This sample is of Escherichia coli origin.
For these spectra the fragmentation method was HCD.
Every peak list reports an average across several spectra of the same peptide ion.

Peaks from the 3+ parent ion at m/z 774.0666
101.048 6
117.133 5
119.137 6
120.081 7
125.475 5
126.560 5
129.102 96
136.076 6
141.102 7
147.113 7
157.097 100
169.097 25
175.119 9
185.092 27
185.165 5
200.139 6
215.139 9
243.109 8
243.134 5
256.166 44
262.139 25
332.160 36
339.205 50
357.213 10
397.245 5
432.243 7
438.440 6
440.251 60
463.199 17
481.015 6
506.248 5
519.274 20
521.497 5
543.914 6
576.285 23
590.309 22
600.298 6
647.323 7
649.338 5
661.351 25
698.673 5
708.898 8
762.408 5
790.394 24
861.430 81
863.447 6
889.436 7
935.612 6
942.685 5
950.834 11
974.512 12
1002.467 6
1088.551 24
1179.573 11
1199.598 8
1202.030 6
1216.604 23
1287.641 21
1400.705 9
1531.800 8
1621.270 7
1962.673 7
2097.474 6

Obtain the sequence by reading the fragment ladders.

Precursor record: m/z 774.0666 | charge 3+ | neutral mass 2319.178 Da.

y ions read from the C-terminal end; the starting point is water plus a proton (19.018):
y1 147.113: +128.095 = K
y2 262.139: +115.026 = D
y4 432.243: +170.104 = perhaps A + V, or G + L/I (order unknown)
y5 519.274: +87.031 = S
y6 590.309: +71.035 = A
y7 661.351: +71.042 = A
y8 790.394: +129.043 = E
y9 861.430: +71.036 = A
y10 974.512: +113.082 = L/I
y11 1088.551: +114.039 = N
y12 1216.604: +128.053 = Q
y13 1287.641: +71.037 = A
Last y -> MH+ (whole peptide): 1032.54 = residues not identified by this step

b-ion ladder, read starting at the N-terminus, from a single proton (1.007):
b? 157.097: +156.090 = perhaps R, or G + V (order unknown)
b? 256.166: +99.069 = V
b? 357.213: +101.047 = T

Given the precursor mass, the b ion at 357.213 and the y ion at 1287.641 break bonds that are 676.34 apart: residues not identified by this step

Partial sequence: [156.090]VT[676.34]AQNLAEAAS[170.104]DK. Read L as L or I.

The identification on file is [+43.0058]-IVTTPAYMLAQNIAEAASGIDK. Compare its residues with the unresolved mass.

The gap of 156.090 is [+43.0058]-I, calculated 156.090.
The gap of 676.34 is TPAYML, calculated 676.325.
The gap of 170.104 is GI, calculated 170.106.
The peptide's calculated mass is 2319.178 Da.

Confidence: 99%
Peak assignments: b1 (157.097) | a1 (129.102) | y9 (861.430) | b4-H2O (440.251) | b3-H2O (339.205) | b2 (256.166) | int PAY (332.160) | y7 (661.351) | y2 (262.139) | int PA (169.097) | y8 (790.394) | y11 (1088.551) | y12 (1216.604) | int PAYML (576.285) | y6 (590.309) | y13 (1287.641) | y5 (519.274) | int PAYM (463.199) | y10 (974.512) | b3 (357.213) | int QN (243.109) | y12-NH3 (1199.598) | y15 (1531.800) | y1 (147.113) | int PA-CO (141.102) | y4 (432.243) | int PAYMLA (647.323) | y12-NH3(2+) (600.298) | Y immonium (136.076)